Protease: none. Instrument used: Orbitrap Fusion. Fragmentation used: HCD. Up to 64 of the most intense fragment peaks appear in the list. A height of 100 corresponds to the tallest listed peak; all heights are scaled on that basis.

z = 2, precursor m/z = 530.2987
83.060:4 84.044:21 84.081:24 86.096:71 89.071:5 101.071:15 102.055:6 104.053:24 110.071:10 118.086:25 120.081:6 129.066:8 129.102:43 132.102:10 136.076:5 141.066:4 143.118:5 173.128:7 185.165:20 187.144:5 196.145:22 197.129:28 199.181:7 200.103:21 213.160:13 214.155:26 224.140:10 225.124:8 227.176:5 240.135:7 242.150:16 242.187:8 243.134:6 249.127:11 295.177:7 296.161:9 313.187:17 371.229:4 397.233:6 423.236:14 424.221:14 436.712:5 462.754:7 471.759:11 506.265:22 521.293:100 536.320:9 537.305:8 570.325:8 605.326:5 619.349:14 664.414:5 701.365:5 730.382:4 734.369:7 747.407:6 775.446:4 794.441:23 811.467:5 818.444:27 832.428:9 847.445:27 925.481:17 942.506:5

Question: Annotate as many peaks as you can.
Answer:
118.086 → y1 +V
249.127 → y2 +M
506.265 → y4 +KE
619.349 → y5 +I
747.407 → y6 +Q
818.444 → y7 +A
242.150 → b2 +QL
313.187 → b3 +A
811.467 → b7
942.506 → b8 +M
471.759 → b8^2
730.382 → y6-NH3
224.140 → b2-H2O
225.124 → b2-NH3
295.177 → b3-H2O
296.161 → b3-NH3
423.236 → b4-H2O
424.221 → b4-NH3
536.320 → b5-H2O
537.305 → b5-NH3
664.414 → b6-H2O
794.441 → b7-NH3
397.233 → b7-H2O^2
925.481 → b8-NH3
462.754 → b8-H2O^2
101.071 → a1
214.155 → a2
521.293 → precursor-H2O^2
200.103 → internal AQ
242.187 → internal IK
371.229 → internal IKE
84.044 → immonium E-H2O
84.081 → immonium K-NH3
86.096 → immonium L/I
102.055 → immonium E
104.053 → immonium M

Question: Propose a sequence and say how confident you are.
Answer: QLAQIKEMV [confident]

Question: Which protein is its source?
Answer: Transitional endoplasmic reticulum ATPase (VCP, P55072), residues 212 to 220.

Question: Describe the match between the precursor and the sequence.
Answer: The m/z should be 530.2970 in theory, so the error is +3.2 ppm.

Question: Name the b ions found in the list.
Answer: b2, b3, b7 and b8.

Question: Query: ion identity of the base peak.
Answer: At m/z 521.293 the ion is precursor-H2O^2, which denotes the whole peptide after loss of water.